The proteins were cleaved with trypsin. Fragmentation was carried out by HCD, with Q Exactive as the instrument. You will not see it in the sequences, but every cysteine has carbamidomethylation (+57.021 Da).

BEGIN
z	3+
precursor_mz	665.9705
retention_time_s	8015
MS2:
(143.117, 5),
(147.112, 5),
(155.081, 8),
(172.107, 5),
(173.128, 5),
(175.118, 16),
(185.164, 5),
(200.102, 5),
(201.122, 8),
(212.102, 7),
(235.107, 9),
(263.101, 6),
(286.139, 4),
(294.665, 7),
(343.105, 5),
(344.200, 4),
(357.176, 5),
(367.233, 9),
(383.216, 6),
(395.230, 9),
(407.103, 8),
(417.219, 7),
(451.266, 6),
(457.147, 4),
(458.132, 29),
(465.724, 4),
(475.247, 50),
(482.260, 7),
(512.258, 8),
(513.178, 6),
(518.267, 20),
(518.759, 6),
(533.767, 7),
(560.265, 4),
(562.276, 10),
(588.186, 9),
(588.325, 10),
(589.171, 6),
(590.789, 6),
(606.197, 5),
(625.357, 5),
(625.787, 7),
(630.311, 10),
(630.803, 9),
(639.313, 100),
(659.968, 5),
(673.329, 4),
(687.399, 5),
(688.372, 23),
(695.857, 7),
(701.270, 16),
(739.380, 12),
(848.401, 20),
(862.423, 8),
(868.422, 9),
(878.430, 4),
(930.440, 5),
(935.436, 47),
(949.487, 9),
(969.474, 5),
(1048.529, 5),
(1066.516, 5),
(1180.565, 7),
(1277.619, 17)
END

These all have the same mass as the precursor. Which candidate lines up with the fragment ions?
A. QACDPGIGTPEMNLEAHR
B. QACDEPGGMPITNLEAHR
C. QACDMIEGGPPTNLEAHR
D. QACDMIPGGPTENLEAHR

D, which is QACDMIPGGPTENLEAHR. Matched b and y ions stand at 5 for A, 5 for B, 9 for C and 16 for D.

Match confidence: 99%
Fragment matches: PG internal 155.081, a2+ 172.107, y1+ 175.118, b2+ 200.102, PGG internal 212.102, b3-NH3+ 343.105, ENL internal 357.176, y3+ 383.216, CDM internal 407.103, b4-H2O+ 457.147, b4-NH3+ 458.132, y4+ 512.258, y9++ 533.767, y10++ 562.276, b5-H2O+ 588.186, b5-NH3+ 589.171, y11++ 590.789, b5+ 606.197, y12-H2O++ 630.311, y12-NH3++ 630.803, y12++ 639.313, prec-H2O+++ 659.968, y13++ 695.857, b6-H2O+ 701.270, y6+ 739.380, y7+ 868.422, y8+ 969.474, y9-H2O+ 1048.529, y9+ 1066.516, y11+ 1180.565, y12+ 1277.619